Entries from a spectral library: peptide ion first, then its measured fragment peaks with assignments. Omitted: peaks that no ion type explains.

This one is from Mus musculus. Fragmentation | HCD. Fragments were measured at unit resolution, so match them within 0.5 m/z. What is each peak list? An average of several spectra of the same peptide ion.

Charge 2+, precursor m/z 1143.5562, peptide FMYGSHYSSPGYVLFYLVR
175.12	35	y1
274.19	20	y2
481.20	19	b4-H2O
499.21	10	b4
550.23	9	y4
909.44	21	y7
1134.53	100	precursor-H2O++
1226.61	41	y10
1227.62	21	y10 13C
1313.64	40	y11
1314.65	26	y11 13C
1400.68	67	y12
1401.68	59	y12 13C
1682.80	23	y14-H2O
1683.80	24	y14-H2O 13C
1769.83	11	y15-H2O
Confidence in the match: high, 95%
Other contenders: FMYGSHYSSGPYVLFYLVR [very low, 5%]